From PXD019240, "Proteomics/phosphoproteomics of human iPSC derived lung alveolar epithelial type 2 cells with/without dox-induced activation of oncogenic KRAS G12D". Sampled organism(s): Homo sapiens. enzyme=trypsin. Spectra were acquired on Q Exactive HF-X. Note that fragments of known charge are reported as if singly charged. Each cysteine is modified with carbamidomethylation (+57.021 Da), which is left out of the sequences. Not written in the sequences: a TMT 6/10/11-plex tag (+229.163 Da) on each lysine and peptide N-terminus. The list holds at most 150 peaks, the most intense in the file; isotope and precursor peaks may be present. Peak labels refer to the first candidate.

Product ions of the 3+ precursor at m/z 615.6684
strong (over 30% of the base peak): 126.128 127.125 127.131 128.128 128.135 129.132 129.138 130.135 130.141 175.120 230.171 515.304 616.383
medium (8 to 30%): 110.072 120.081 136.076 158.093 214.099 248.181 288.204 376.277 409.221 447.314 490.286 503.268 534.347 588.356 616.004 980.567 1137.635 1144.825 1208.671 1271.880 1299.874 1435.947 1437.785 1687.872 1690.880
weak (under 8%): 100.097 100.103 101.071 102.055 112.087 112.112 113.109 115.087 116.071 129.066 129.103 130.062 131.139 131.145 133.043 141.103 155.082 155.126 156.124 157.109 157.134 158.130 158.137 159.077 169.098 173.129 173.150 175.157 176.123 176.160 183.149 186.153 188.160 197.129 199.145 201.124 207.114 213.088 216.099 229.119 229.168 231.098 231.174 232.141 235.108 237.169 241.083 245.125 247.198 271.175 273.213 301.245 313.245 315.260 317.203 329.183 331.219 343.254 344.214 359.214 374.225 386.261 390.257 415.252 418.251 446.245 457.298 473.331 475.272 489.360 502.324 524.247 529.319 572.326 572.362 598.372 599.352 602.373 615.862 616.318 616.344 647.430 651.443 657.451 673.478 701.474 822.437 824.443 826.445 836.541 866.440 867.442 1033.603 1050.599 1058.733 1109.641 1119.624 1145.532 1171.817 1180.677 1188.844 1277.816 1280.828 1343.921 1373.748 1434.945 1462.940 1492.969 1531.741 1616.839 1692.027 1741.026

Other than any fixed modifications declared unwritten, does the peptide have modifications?
No.

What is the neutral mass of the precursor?
That works out to 1843.983 Da: (m/z − 1.00728) × 3.

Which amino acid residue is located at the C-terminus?
It is arginine (R).

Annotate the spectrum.
y1 = 175.120; y3 = 409.221; y4 = 524.247; y8 = 866.440; b1 = 344.214; b2 = 701.474; b4 2+ = 490.286; b5 = 1050.599; b6 = 1137.635; b7 = 1208.671; y1-H2O = 157.109; y1-NH3 = 158.093; y2-NH3 = 245.125; b6-H2O = 1119.624; a2 = 673.478; a3 = 836.541; a6 = 1109.641; a7 = 1180.677; Imm-R-NH3 = 112.087; Imm-F = 120.081; Imm-Y = 136.076; whole tag = 230.171; reporter ion = 126.128; reporter ion = 127.125; reporter ion = 127.131; reporter ion = 128.128; reporter ion = 128.135; reporter ion = 129.132; reporter ion = 129.138; reporter ion = 130.135; reporter ion = 130.141; reporter ion = 131.139; reporter ion = 131.145; y1 M+1 = 176.123; whole tag M+1 = 231.174

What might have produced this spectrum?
{"NKYDASAIDFSR": "very strong, 99%"}

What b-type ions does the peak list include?
b1, b2, b4, b5, b6 and b7.

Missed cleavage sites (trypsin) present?
1, after K2.

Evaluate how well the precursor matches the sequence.
The m/z calculates to 615.6684, so the error is 0.0 ppm.